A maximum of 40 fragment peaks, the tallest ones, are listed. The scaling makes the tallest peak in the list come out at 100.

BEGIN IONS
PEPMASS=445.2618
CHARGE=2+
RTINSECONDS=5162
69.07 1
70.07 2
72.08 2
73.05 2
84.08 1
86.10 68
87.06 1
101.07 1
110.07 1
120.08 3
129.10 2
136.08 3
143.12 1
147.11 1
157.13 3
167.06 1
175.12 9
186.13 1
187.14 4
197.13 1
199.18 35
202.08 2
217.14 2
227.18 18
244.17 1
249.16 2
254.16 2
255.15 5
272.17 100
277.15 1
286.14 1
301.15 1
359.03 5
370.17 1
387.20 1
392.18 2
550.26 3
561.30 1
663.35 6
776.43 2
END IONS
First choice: LLIYDPR
P(correct): 99%
Chemical formula: C42H68N10O11
Calculated mass: 888.5069 Da
Mass error: +2.4 ppm
Backbone bonds with an ion: 6 of 6
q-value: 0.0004
Source protein: Strictosidine synthase conserved region domain-containing protein (CELE_T12G3.4, Q22437)
Organism: Caenorhabditis elegans
Neutral mass: 888.509 Da
Residues whose order the peaks leave open: none
Annotation: [(272.17, "y2+"), (86.10, "imm L/I"), (199.18, "a2+"), (227.18, "b2+"), (175.12, "y1+"), (663.35, "y5+"), (255.15, "y2-NH3+"), (136.08, "imm Y"), (550.26, "y4+"), (776.43, "y6+"), (70.07, "imm P"), (254.16, "y2-H2O+"), (249.16, "int. IY-CO"), (392.18, "int. IYD"), (277.15, "int. IY"), (387.20, "y3+"), (370.17, "y3-NH3+")]

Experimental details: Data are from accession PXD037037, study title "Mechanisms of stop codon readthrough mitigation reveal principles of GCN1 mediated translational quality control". Organisms in this study: Caenorhabditis elegans and Homo sapiens. The proteins underwent trypsin digestion. Fragmentation was carried out by HCD, with Q Exactive HF as the instrument.